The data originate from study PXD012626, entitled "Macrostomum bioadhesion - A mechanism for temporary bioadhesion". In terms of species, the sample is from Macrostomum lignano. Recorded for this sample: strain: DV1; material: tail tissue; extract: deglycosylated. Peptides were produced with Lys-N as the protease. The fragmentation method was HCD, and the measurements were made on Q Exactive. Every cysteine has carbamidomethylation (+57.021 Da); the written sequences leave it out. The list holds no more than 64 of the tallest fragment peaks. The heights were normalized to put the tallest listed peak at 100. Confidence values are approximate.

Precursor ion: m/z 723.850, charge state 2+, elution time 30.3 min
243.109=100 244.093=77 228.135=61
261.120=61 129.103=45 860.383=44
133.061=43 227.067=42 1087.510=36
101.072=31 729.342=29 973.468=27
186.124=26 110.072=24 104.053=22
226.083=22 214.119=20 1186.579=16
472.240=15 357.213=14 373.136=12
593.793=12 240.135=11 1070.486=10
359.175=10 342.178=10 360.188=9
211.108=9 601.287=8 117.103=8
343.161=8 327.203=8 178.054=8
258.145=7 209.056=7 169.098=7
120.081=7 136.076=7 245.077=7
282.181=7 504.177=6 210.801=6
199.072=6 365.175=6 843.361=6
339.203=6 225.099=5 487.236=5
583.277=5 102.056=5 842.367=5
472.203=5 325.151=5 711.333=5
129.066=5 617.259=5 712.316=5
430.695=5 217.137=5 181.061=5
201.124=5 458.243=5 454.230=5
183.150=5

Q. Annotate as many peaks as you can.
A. y1 +N 133.061, y2 +Q 261.120, y3 +V 360.188, b2 +KE 258.145, b3 +V 357.213, b4 +D 472.240, b5 +E 601.287, b6 +Q 729.342, b6(2+) 365.175, b7 +M 860.383, b7(2+) 430.695, b8 +L 973.468, b8(2+) 487.236, b9 +N 1087.510, b10 +V 1186.579, b10(2+) 593.793, y2-18 243.109, y2-17 244.093, y3-18 342.178, y3-17 343.161, b2-18 240.135, b3-18 339.203, b4-18 454.230, b5-18 583.277, b6-18 711.333, b6-17 712.316, b7-18 842.367, b7-17 843.361, b9-17 1070.486, int(NV-28) 186.124, int(NV) 214.119, int(DE-18) 227.067, int(LN) 228.135, int(DE) 245.077, int(LNV) 327.203, int(MLN) 359.175, int(DEQ) 373.136, int(MLNV) 458.243, int(VDEQ) 472.203, int(DEQM) 504.177, imm Q 101.072, imm E 102.056, imm M 104.053

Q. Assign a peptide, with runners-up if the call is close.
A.
1. KEVDEQMLNVQN, 99%

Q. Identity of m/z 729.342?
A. What appears at m/z 729.342 is b6, namely the first 6 residues (KEVDEQ), charge 1+.

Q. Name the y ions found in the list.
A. y1, y2 and y3.

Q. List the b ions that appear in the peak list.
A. b2, b3, b4, b5, b6, b7, b8, b9 and b10.

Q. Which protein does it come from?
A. Tubulin beta chain (A0A1I8FZR8), residues 384 to 395 (other genes whose proteins hold it: 6).